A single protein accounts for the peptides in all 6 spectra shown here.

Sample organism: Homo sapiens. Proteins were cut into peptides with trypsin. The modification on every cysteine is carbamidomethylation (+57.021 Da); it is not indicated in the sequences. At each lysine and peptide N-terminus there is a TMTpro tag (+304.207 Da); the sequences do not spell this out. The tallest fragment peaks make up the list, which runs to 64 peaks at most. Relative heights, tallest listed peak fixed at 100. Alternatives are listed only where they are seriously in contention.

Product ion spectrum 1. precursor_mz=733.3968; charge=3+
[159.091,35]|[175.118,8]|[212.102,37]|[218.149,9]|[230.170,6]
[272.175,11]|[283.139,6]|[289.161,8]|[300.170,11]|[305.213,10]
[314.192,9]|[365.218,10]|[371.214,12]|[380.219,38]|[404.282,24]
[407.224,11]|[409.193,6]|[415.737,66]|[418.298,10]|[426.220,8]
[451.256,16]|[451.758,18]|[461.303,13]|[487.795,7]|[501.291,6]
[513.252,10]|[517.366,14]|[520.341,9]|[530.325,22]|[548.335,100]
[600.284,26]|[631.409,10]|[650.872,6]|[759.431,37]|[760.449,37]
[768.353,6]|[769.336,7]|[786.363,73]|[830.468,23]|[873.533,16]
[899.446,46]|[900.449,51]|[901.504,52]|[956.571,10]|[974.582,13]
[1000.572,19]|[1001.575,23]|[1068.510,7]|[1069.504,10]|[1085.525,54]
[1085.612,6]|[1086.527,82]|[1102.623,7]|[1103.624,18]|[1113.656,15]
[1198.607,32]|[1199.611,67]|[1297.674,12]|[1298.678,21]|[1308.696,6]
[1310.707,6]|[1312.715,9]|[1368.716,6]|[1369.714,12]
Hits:
  VGSPNAAVLWLWSSHNR: 99%
Matched peaks:
| m/z | ion |
|---|---|
| 159.091 | W immonium |
| 175.118 | y1 |
| 212.102 | internal-PN |
| 272.175 | internal-LW-CO |
| 283.139 | internal-PNA |
| 289.161 | y2 |
| 300.170 | internal-LW |
| 305.213 | cleaved tag |
| 404.282 | b1 |
| 409.193 | y3-NH3 |
| 426.220 | y3 |
| 461.303 | b2 |
| 513.252 | y4 |
| 520.341 | a3 |
| 530.325 | b3-H2O |
| 548.335 | b3 |
| 600.284 | y5 |
| 759.431 | b5 |
| 768.353 | y6-H2O |
| 769.336 | y6-NH3 |
| 786.363 | y6 |
| 830.468 | b6 |
| 899.446 | y7 |
| 900.449 | y7 M+1 |
| 901.504 | b7 |
| 1000.572 | b8 |
| 1001.575 | b8 M+1 |
| 1085.525 | y8 |
| 1113.656 | b9 |
| 1198.607 | y9 |
| 1297.674 | y10 |
| 1368.716 | y11 |

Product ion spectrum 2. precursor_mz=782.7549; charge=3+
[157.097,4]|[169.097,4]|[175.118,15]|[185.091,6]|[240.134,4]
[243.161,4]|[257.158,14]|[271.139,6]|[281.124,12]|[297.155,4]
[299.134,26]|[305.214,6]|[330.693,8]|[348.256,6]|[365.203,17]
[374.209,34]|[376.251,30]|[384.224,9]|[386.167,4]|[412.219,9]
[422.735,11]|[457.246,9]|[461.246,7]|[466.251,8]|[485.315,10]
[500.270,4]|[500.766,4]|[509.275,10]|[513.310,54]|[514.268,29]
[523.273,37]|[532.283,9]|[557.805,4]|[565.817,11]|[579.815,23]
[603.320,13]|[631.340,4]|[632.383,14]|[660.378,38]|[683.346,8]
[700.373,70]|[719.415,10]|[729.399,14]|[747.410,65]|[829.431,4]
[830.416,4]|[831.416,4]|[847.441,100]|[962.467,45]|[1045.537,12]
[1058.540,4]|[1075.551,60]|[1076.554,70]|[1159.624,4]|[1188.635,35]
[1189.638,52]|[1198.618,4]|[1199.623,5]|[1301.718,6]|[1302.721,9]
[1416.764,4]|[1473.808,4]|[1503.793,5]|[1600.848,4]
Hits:
  AHFSPSNIILDFPAAGSAAR: 99%
Matched peaks:
| m/z | ion |
|---|---|
| 157.097 | internal-SP-CO |
| 169.097 | internal-PA |
| 175.118 | y1 |
| 185.091 | internal-SP |
| 240.134 | internal-PAA |
| 257.158 | b2++ |
| 281.124 | internal-PSN-H2O |
| 297.155 | internal-PAAG |
| 299.134 | internal-PSN |
| 305.214 | cleaved tag |
| 330.693 | b3++ |
| 348.256 | a1 |
| 365.203 | b4-H2O++ |
| 374.209 | b4++ |
| 376.251 | b1 |
| 386.167 | internal-SPSN |
| 412.219 | internal-PSNI |
| 422.735 | b5++ |
| 457.246 | b6-H2O++ |
| 461.246 | y5 |
| 466.251 | b6++ |
| 485.315 | a2 |
| 513.310 | b2 |
| 514.268 | y6-H2O |
| 523.273 | b7++ |
| 532.283 | y6 |
| 579.815 | b8++ |
| 603.320 | y7 |
| 632.383 | a3 |
| 660.378 | b3 |
| 683.346 | y8-NH3 |
| 700.373 | y8 |
| 719.415 | a4 |
| 729.399 | b4-H2O |
| 747.410 | b4 |
| 829.431 | y9-H2O |
| 830.416 | y9-NH3 |
| 847.441 | y9 |
| 962.467 | y10 |
| 1045.537 | b7 |
| 1075.551 | y11 |
| 1076.554 | y11 M+1 |
| 1188.635 | y12 |
| 1189.638 | y12 M+1 |
| 1301.718 | y13 |

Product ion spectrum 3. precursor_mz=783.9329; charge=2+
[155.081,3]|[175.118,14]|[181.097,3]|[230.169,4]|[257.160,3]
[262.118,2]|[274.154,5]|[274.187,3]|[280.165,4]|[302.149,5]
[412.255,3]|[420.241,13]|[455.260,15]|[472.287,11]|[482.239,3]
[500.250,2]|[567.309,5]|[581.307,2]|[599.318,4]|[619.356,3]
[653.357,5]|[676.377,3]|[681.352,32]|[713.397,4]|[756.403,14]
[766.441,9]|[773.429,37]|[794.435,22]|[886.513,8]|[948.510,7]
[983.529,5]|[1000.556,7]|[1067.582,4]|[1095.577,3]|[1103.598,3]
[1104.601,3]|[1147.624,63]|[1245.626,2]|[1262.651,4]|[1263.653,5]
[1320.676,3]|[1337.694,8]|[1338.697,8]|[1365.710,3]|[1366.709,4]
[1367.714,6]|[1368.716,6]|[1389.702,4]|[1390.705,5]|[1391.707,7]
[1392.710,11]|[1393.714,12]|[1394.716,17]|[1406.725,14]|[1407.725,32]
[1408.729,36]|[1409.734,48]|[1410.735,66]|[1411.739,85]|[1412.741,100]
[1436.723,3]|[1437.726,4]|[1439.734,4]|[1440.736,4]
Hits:
  DFNIPGFPTVR: 99%
Matched peaks:
| m/z | ion |
|---|---|
| 175.118 | y1 |
| 257.160 | y2-NH3 |
| 274.187 | y2 |
| 302.149 | internal-PGF |
| 420.241 | b1 |
| 455.260 | y4-NH3 |
| 472.287 | y4 |
| 500.250 | internal-PGFPT |
| 567.309 | b2 |
| 599.318 | internal-PGFPTV |
| 619.356 | y5 |
| 653.357 | a3 |
| 676.377 | y6 |
| 681.352 | b3 |
| 756.403 | y7-NH3 |
| 766.441 | a4 |
| 773.429 | y7 |
| 794.435 | b4 |
| 886.513 | y8 |
| 948.510 | b6 |
| 983.529 | y9-NH3 |
| 1000.556 | y9 |
| 1067.582 | a7 |
| 1095.577 | b7 |
| 1147.624 | y10 |

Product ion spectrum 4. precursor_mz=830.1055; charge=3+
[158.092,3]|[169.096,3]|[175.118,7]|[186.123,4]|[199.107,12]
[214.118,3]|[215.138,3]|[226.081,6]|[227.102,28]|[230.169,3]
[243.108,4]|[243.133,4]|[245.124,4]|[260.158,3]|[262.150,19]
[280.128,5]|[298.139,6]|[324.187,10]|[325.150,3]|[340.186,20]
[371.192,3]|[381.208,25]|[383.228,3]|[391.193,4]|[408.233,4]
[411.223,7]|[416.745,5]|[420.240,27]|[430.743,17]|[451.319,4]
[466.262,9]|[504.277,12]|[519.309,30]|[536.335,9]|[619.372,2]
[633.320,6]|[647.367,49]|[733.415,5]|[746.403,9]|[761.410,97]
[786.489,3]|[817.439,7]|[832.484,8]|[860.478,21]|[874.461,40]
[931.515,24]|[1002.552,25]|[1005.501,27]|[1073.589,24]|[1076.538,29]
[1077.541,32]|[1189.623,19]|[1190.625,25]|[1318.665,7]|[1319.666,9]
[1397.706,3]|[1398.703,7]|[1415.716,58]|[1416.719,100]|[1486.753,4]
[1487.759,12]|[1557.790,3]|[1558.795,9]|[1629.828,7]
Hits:
  DVQNVAAAPELAMGALELESR: 99%
Matched peaks:
| m/z | ion |
|---|---|
| 158.092 | y1-NH3 |
| 169.096 | internal-AP |
| 175.118 | y1 |
| 186.123 | internal-NV-CO |
| 199.107 | internal-PE-CO |
| 214.118 | internal-NV |
| 215.138 | internal-EL-CO |
| 227.102 | internal-PE |
| 243.108 | internal-QN |
| 243.133 | internal-EL |
| 245.124 | y2-NH3 |
| 262.150 | y2 |
| 280.128 | internal-APE-H2O |
| 298.139 | internal-APE |
| 340.186 | internal-PEL |
| 371.192 | internal-GALE |
| 391.193 | y3 |
| 411.223 | internal-APEL |
| 420.240 | b1 |
| 504.277 | y4 |
| 519.309 | b2 |
| 619.372 | a3 |
| 633.320 | y5 |
| 647.367 | b3 |
| 733.415 | a4 |
| 746.403 | y6 |
| 761.410 | b4 |
| 817.439 | y7 |
| 832.484 | a5 |
| 860.478 | b5 |
| 874.461 | y8 |
| 931.515 | b6 |
| 1002.552 | b7 |
| 1005.501 | y9 |
| 1073.589 | b8 |
| 1076.538 | y10 |
| 1077.541 | y10 M+1 |
| 1189.623 | y11 |
| 1190.625 | y11 M+1 |
| 1318.665 | y12 |
| 1319.666 | y12 M+1 |
| 1397.706 | y13-H2O |
| 1415.716 | y13 |
| 1416.719 | y13 M+1 |
| 1486.753 | y14 |
| 1557.790 | y15 |

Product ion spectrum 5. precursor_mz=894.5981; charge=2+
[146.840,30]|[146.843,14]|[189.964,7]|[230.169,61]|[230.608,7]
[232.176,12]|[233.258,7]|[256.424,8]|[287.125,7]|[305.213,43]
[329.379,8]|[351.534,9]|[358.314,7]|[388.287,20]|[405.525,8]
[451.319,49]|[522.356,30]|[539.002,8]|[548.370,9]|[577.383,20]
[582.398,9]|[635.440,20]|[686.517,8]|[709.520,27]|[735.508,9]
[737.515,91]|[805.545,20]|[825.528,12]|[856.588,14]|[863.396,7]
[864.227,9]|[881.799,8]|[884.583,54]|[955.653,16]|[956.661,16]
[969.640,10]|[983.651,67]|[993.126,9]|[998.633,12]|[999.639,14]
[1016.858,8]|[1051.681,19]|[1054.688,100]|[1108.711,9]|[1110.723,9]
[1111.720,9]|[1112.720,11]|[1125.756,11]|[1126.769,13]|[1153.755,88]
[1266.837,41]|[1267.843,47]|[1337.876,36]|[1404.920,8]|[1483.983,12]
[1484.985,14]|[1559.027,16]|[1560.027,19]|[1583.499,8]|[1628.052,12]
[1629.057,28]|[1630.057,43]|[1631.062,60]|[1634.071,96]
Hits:
  KFVAVLAK: 99%
Matched peaks:
| m/z | ion |
|---|---|
| 305.213 | cleaved tag |
| 451.319 | y1 |
| 522.356 | y2 |
| 577.383 | b5++ |
| 635.440 | y3 |
| 709.520 | a1 |
| 737.515 | b1 |
| 805.545 | y5 |
| 856.588 | a2 |
| 884.583 | b2 |
| 955.653 | a3 |
| 956.661 | a3 M+1 |
| 983.651 | b3 |
| 1051.681 | y7 |
| 1054.688 | b4 |
| 1125.756 | a5 |
| 1126.769 | a5 M+1 |
| 1153.755 | b5 |
| 1266.837 | b6 |
| 1267.843 | b6 M+1 |
| 1337.876 | b7 |

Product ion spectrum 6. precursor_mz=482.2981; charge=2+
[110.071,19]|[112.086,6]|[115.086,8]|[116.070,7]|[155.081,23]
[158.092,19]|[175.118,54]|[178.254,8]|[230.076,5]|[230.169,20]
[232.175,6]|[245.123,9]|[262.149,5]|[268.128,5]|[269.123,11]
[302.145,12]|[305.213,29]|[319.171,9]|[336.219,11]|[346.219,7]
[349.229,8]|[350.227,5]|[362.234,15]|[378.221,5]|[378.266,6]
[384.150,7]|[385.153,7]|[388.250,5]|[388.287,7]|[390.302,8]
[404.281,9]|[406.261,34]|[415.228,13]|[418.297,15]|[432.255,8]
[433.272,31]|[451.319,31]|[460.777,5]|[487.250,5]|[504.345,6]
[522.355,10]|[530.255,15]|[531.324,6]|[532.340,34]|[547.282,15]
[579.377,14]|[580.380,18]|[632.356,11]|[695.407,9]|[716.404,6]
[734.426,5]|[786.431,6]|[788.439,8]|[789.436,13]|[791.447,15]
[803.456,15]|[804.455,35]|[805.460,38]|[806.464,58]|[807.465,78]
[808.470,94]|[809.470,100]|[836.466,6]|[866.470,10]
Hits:
  GAVLGSR: 99%
Matched peaks:
| m/z | ion |
|---|---|
| 112.086 | R-NH3 immonium |
| 158.092 | y1-NH3 |
| 175.118 | y1 |
| 245.123 | y2-NH3 |
| 262.149 | y2 |
| 302.145 | y3-NH3 |
| 305.213 | cleaved tag |
| 319.171 | y3 |
| 362.234 | b1 |
| 415.228 | y4-NH3 |
| 432.255 | y4 |
| 433.272 | b2 |
| 504.345 | a3 |
| 531.324 | y5 |
| 532.340 | b3 |

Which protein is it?
Sulfhydryl oxidase 1 (QSOX1, O00391).

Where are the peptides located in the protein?
GAVLGSR (52-58), DFNIPGFPTVR (112-122), KFVAVLAK (332-339), VGSPNAAVLWLWSSHNR (467-483), AHFSPSNIILDFPAAGSAAR (533-552), DVQNVAAAPELAMGALELESR (554-574).

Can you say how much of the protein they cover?
Coverage: 84 of 747 residues, 11%.